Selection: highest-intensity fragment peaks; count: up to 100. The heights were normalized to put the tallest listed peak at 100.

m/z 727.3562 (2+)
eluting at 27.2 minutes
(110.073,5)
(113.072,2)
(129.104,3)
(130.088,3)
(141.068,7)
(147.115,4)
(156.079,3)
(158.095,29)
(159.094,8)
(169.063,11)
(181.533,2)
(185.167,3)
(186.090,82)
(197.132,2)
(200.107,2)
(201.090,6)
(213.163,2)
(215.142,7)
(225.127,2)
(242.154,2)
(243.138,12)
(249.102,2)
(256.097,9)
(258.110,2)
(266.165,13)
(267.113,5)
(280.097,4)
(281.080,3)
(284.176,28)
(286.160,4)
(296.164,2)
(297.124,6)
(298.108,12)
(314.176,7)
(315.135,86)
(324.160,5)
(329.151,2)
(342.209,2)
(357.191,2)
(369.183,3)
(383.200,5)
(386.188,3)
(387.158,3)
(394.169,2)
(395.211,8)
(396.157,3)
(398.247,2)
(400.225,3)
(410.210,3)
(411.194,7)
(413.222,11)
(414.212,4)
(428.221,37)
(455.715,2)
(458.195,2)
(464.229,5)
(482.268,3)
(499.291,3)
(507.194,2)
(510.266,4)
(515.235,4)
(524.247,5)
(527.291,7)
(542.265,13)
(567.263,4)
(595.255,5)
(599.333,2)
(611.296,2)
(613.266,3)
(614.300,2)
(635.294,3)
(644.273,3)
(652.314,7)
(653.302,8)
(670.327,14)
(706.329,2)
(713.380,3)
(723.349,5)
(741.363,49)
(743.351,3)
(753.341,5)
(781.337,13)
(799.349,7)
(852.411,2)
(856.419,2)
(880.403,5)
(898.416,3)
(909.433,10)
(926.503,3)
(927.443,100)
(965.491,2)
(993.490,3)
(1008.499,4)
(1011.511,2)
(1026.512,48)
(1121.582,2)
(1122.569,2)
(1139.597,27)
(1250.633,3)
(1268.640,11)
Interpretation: NAELVWAQEEHK
Confidence: 99%
Modified residues: none
Molecular formula: C64H96N18O21
Error: -1.3 ppm
Cleavages seen: 10 of 11
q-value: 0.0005
Neutral mass: 1452.698 Da
Fragment annotation: 110.073 -> imm. H; 129.104 -> y1-H2O; 130.088 -> y1-NH3; 147.115 -> y1; 158.095 -> a2; 159.094 -> imm. W; 169.063 -> b2-NH3; 185.167 -> int LV-CO; 186.090 -> b2; 200.107 -> int AQ; 201.090 -> int AE; 213.163 -> int LV; 215.142 -> int EL-CO; 225.127 -> int EL-H2O; 243.138 -> int EL; 249.102 -> int EH-H2O; 258.110 -> int QE; 266.165 -> y2-H2O; 267.113 -> int EH; 284.176 -> y2; 286.160 -> int VW; 296.164 -> int AEL-H2O; 297.124 -> b3-H2O; 298.108 -> b3-NH3; 314.176 -> int AEL; 315.135 -> b3; 329.151 -> int AQE; 342.209 -> int ELV; 386.188 -> int WAQ; 387.158 -> int QEE; 395.211 -> y3-H2O; 396.157 -> int EEH; 400.225 -> a4; 410.210 -> b4-H2O; 411.194 -> b4-NH3; 413.222 -> y3; 428.221 -> b4; 455.715 -> y7-NH3^2; 458.195 -> int AQEE; 464.229 -> y7^2; 499.291 -> a5; 510.266 -> b5-NH3; 515.235 -> int WAQE; 527.291 -> b5; 542.265 -> y4; 652.314 -> y5-H2O; 653.302 -> y5-NH3; 670.327 -> y5; 723.349 -> y6-H2O; 741.363 -> y6; 909.433 -> y7-H2O; 927.443 -> y7; 1008.499 -> y8-H2O; 1026.512 -> y8; 1121.582 -> y9-H2O; 1122.569 -> y9-NH3; 1139.597 -> y9; 1250.633 -> y10-H2O; 1268.640 -> y10

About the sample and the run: Organism of origin: Drosophila melanogaster. Sample details: strain: Schneider 2 (S2) cells; material: cultured cells; medium: Sf-900II serum-free medium. Enzyme: trypsin.